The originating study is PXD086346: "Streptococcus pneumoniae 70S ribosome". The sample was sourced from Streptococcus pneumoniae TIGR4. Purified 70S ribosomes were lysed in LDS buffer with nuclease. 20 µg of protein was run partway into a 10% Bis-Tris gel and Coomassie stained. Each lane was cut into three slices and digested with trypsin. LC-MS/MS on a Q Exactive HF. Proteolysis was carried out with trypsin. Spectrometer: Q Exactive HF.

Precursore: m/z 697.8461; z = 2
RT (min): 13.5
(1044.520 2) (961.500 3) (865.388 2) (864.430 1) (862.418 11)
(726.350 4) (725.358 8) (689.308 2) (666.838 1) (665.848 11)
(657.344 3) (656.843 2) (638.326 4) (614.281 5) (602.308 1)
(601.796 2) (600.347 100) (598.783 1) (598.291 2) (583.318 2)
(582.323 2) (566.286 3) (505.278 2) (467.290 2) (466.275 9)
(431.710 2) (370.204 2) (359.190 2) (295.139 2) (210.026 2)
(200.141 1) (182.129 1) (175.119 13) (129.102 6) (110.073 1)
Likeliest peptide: KASM[Oxidation]VHSGDYKR
Confidence in the match: near certain, 99%
Elemental formula: C58H95N19O19S | Calculated mass: 1393.6772 Da | Bonds covered: 7 of 11 | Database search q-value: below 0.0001 | Protein match: Large ribosomal subunit protein bL35 (rpmI, P66278) | Residues: 46-57 | Observed mass: 1393.678 Da
Ion assignments: y1 +R at 175.119 | y3 +YK at 466.275 | y5 +GD at 638.326 | y6 +S at 725.358 | y7 +H at 862.418 | y7^2 at 431.710 | y8 +V at 961.500 | y10^2 +SM[Oxidation] at 598.291 | b2 +KA at 200.141 | y9-CH4SO at 1044.520 | b2-H2O at 182.129 | b11-H2O^2 at 601.796 | p-CH4SO^2 at 665.848 | imm(H) at 110.073